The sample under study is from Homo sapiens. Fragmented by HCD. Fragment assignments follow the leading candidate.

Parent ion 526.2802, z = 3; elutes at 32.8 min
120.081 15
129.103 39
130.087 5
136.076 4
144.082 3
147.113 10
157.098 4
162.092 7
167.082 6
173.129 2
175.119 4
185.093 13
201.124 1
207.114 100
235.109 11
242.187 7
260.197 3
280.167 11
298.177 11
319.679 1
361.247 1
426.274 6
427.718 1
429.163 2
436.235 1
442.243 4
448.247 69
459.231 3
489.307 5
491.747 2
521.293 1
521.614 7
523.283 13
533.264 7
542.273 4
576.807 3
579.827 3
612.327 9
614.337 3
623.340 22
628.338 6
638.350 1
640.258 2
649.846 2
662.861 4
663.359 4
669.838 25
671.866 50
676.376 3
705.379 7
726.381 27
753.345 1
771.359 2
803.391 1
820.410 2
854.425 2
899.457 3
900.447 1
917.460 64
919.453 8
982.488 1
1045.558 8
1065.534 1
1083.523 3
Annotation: 147.113 [y1 +K], 260.197 [y2 +L], 361.247 [y3 +T], 489.307 [y4 +Q], 705.379 [y6 +TD], 820.410 [y7 +D], 917.460 [y8 +P], 459.231 [y8^2], 1045.558 [y9 +K], 523.283 [y9^2], 579.827 [y10^2 +I], 623.340 [y11^2 +S], 671.866 [y12^2 +P], 448.247 [y12^3], 235.109 [b2 +SF], 129.103 [y1-H2O], 130.087 [y1-NH3], 242.187 [y2-H2O], 803.391 [y7-NH3], 899.457 [y8-H2O], 614.337 [y11-H2O^2], 662.861 [y12-H2O^2], 663.359 [y12-NH3^2], 207.114 [a2], 157.098 [internal PS-CO], 167.082 [internal PS-H2O], 173.129 [internal SI-CO], 185.093 [internal PS], 201.124 [internal SI], 280.167 [internal PSI-H2O], 298.177 [internal PSI], 426.274 [internal PSIK], 429.163 [internal PDTD], 638.350 [internal PSIKPD], 120.081 [Imm-F]
Sequence: SFPSIKPDTDQTLK, 0.99
Chemical formula: C70H113N17O24
Precursor mass error: +2.7 ppm
Share of listed intensity explained: 78%
Source protein: Zinc finger protein ubi-d4 (DPF2, Q92785)
Residues: 94-107
Precursor neutral mass: 1575.819 Da
Order not fixed by the main ion series: S1-F2, T9-D10